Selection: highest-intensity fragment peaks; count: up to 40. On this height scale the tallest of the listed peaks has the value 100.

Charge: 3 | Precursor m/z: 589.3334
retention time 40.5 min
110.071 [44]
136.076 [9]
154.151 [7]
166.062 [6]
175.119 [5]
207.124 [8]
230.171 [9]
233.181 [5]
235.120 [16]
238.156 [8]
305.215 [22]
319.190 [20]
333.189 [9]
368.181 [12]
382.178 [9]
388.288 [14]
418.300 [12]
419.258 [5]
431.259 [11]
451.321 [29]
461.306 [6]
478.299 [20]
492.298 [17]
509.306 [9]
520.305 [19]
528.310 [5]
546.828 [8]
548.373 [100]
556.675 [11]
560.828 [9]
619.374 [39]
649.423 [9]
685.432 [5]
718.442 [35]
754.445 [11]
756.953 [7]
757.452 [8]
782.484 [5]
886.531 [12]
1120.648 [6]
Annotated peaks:
y1 +K[TMTpro]: 451.321
y2 +P: 548.373
y3 +H: 685.432
y4 +P: 782.484
b1 +[TMTpro]-N: 419.258
b2 +T: 520.305
b3 +V: 619.374
b4 +V: 718.442
b6-H3PO4: 886.531
b8-H3PO4: 1120.648
b8-H3PO4²⁺: 560.828
parent-H3PO4³⁺: 556.675
int(PH-CO): 207.124
int(PH): 235.120
immonium H: 110.071
intact tag: 305.215
Candidate sequences: {"[TMTpro]-NTVVVS[Phospho]PHPK[TMTpro]": 0.99}
Modified residues: a TMTpro tag on the N-terminus, phosphorylation on S6 and a TMTpro tag on K10
Elemental formula: C64[13C]14H131N16[15N]4O23P
Share of listed intensity explained: 61%
Bonds covered: 8 of 9
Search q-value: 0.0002
Source protein: DNA helicase MCM9 (MCM9, Q9NXL9)
Position in protein: 757-766
Observed mass: 1764.978 Da
Stretches of unproven order: V5-S6

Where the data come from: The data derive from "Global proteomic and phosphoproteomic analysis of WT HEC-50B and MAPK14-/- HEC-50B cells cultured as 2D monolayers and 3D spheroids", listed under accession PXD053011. The origin of the sample is Homo sapiens. Sample details: strain: HEC-50B; material: cells; time: 12 days culture; extract: phosphopeptides (Fe-NTA enrichment); mixed conditions: wild type and MAPK14 knockout, 2D monolayer and 3D spheroid; fraction: 3. The digest was prepared with trypsin. Peptides were fragmented with HCD and the spectra were recorded on Orbitrap Exploris 480.